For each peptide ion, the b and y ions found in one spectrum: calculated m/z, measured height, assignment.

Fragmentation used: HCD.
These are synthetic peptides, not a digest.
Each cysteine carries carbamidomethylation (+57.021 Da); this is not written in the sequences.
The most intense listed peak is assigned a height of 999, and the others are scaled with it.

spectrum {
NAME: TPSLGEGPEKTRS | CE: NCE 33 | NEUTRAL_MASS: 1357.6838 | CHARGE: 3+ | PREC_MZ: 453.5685
M/Z Height Annotation
199.108 190 b(2)
246.150 20 y(4)^2
262.151 20 y(2)
286.140 40 b(3)
359.198 150 y(6)^2
363.199 150 y(3)
387.709 490 y(7)^2
452.230 80 y(8)^2
456.245 20 b(5)
480.741 729 y(9)^2
491.294 150 y(4)
537.283 509 y(10)^2
580.799 999 y(11)^2
620.336 90 y(5)
629.325 180 y(12)^2
642.309 10 b(7)
717.389 100 y(6)
774.410 190 y(7)
903.453 30 y(8)
960.474 180 y(9)
1073.559 20 y(10)
1160.591 20 y(11)
}

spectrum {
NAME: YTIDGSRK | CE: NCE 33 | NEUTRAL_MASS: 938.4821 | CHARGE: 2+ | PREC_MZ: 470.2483
M/Z Height Annotation
147.113 80 y(1)
224.137 20 y(4)^2
265.118 310 b(2)
281.651 30 y(5)^2
303.214 10 y(2)
338.193 130 y(6)^2
388.717 130 y(7)^2
390.246 30 y(3)
447.267 779 y(4)
493.229 10 b(4)
562.294 999 y(5)
675.378 929 y(6)
776.426 420 y(7)
793.384 20 b(7)
}

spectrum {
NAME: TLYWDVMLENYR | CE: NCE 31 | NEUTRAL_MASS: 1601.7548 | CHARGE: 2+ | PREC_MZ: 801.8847
M/Z Height Annotation
175.119 80 y(1)
215.139 559 b(2)
338.182 50 y(2)
378.202 210 b(3)
452.225 170 y(3)
564.282 50 b(4)
581.268 250 y(4)
679.309 30 b(5)
694.352 390 y(5)
778.377 20 b(6)
825.392 749 y(6)
924.461 539 y(7)
1039.488 999 y(8)
1225.567 739 y(9)
1388.630 440 y(10)
}